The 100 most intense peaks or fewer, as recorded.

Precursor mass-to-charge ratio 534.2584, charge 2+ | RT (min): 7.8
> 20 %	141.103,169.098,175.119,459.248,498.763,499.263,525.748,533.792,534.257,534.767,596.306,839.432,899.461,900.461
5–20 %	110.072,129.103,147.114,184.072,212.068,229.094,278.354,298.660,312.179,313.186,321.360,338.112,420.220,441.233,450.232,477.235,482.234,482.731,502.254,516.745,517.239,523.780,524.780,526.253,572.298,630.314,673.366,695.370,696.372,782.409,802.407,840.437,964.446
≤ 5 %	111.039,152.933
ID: NNGSVHFHR (90%)
Modified residues: none
Formula: C45H66N18O13
Calculated mass: 1066.5057 Da
Share of listed intensity explained: 28%
Cleavages seen: 8 of 8
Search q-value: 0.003
Precursor neutral mass: 1066.502 Da
Order taken from the database: none
Fragment annotation:
- y1, 175.12
- y2, 312.18
- y3, 459.25
- y4, 596.31
- y4^2+, 298.66
- y5, 695.37
- y6, 782.41
- y7, 839.43
- y7^2+, 420.22
- y8^2+, 477.24
- b2, 229.09
- b2-NH3, 212.07
- precursor-NH3^2+, 525.75
- imm H, 110.07
- y2 isotope, 313.19
- precursor-NH3^2+ isotope, 526.25
- y5 isotope, 696.37
- y7 isotope, 840.44

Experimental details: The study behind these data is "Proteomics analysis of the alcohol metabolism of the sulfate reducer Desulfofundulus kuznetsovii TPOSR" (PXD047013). The material is from Desulfofundulus sp. TPOSR. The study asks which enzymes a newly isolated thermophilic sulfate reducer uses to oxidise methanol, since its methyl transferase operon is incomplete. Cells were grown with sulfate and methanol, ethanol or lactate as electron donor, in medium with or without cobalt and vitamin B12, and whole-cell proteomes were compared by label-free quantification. The digesting enzyme was trypsin. Instrument used: Orbitrap Exploris 480. Fragmentation used: HCD.